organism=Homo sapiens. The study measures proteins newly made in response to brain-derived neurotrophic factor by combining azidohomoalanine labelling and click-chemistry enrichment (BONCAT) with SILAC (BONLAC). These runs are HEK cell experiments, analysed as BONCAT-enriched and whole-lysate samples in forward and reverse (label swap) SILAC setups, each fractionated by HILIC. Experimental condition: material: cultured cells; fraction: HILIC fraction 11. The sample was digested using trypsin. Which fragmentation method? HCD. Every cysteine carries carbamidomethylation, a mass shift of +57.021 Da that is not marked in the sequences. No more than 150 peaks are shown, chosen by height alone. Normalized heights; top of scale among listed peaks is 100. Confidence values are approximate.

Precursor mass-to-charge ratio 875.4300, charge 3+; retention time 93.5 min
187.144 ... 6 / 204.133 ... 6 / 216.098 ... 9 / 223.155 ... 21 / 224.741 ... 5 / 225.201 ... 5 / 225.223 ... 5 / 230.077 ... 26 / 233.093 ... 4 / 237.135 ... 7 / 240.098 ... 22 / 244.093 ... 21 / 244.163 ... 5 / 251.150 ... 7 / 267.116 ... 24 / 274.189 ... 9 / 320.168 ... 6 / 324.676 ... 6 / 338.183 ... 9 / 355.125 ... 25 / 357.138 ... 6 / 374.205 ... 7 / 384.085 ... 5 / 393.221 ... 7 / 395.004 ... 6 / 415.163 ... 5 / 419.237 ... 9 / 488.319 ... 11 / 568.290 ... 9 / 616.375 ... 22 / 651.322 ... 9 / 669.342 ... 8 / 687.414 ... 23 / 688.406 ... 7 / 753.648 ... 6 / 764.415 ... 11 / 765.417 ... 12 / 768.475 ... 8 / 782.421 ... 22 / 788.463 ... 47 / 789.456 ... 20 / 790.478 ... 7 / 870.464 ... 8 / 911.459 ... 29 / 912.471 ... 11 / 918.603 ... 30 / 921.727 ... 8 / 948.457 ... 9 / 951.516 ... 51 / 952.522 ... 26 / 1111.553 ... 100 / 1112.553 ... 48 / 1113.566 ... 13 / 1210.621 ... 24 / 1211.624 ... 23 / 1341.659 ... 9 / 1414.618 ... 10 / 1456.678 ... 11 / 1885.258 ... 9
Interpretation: VHTVMTLEQQDMVCYTAQTLVR isolated at M+1
Reliability: 90%
Formula: C111H183N31O36S3 | Taxon: Homo sapiens | Precursor neutral mass: 2623.268 Da (M+1 peak) | Order not fixed by the main ion series: V1-H2, V4-M5, T19-L20, V21-R22
Peak identities:
int(QD-CO) 216.098
int(MT) 233.093
b2 237.135
int(QD) 244.093
y2 274.189
b3-H2O 320.168
b3 338.183
b4-H2O 419.237
y4 488.319
b5 568.290
y5 616.375
b6-H2O 651.322
b6 669.342
y6 687.414
b7-H2O 764.415
b7-H2O M+1 765.417
b7 782.421
y7 788.463
b8 911.459
b8 M+1 912.471
y8 951.516
y8 M+1 952.522
y9 1111.553
y9 M+1 1112.553
y9 M+2 1113.566
y10 1210.621
y10 M+1 1211.624
y11 1341.659
y12 1456.678